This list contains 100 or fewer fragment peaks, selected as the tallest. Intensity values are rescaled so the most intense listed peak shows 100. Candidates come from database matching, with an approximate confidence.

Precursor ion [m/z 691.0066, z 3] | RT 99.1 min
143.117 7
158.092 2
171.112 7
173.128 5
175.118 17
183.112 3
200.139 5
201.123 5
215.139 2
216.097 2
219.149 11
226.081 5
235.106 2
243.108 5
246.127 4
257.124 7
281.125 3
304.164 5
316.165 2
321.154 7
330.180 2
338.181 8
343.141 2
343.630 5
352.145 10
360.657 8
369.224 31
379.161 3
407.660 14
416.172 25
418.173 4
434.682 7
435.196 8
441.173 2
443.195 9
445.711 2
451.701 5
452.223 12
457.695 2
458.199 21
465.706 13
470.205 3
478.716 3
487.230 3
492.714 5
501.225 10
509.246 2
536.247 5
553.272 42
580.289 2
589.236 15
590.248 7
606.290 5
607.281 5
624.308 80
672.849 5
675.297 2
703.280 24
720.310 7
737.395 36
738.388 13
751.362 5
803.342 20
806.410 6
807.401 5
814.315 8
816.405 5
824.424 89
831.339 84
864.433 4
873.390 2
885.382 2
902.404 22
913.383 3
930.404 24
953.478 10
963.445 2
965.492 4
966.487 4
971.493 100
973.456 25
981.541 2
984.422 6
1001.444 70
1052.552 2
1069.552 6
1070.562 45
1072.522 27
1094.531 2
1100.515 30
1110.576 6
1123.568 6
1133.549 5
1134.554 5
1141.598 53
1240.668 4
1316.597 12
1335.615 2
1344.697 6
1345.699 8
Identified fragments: y1 +R = 175.118 | y2 +Y = 338.181 | y3 +N = 452.223 | y4 +T = 553.272 | y5 +A = 624.308 | y6 +L = 737.395 | y7 +S = 824.424 | y8 +F = 971.493 | y9 +V = 1070.562 | y10 +A = 1141.598 | y11 +V = 1240.668 | y14(2+) +MNQ = 807.401 | b4 = 458.199 | b5 +M = 589.236 | b6 +N = 703.280 | b6(2+) = 352.145 | b7 +Q = 831.339 | b7(2+) = 416.172 | b8 +V = 930.404 | b8(2+) = 465.706 | b9 +A = 1001.444 | b9(2+) = 501.225 | b10 +V = 1100.515 | y1-17 = 158.092 | y2-17 = 321.154 | y3-17 = 435.196 | y4-17 = 536.247 | y5-17 = 607.281 | y7-18 = 806.410 | y8-18 = 953.478 | y9-18 = 1052.552 | b4-17 = 441.173 | b6-18(2+) = 343.141 | b6-17(2+) = 343.630 | b7-17 = 814.315 | b7-17(2+) = 407.660 | b8-17 = 913.383 | b9-17 = 984.422 | b9-17(2+) = 492.714 | b12-18 = 1316.597 | b14-17(2+) = 751.362 | a7 = 803.342 | a9 = 973.456 | a10 = 1072.522 | VA-28 internal = 143.117 | VA internal = 171.112 | SL-28 internal = 173.128 | SL-18 internal = 183.112 | SL internal = 201.123 | TN internal = 216.097 | FS internal = 235.106 | NQ internal = 243.108 | TNY internal = 379.161
Sequence: GREDMNQVAVFSLATNYR, probability 0.99
PTMs: none | Calculated mass: 2069.9953 Da | Precursor mass error: +1.3 ppm | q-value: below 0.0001 | From protein: Single-stranded DNA-binding protein (MEDL_68606, A0A8S3VKU0) | Location: 50-67 | Organism: Mytilus edulis

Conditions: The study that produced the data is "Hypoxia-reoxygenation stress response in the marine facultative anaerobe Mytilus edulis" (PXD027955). Sample from Mytilus edulis. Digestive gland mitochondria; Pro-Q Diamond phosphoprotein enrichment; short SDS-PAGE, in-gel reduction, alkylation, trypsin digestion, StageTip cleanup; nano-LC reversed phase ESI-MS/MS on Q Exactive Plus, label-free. Conditions of this sample: material: digestive gland mitochondria; extract: phosphoprotein enrichment; treatment: hypoxia-reoxygenation (10 min anoxia, 15 min reoxygenation). Proteins were proteolysed with trypsin.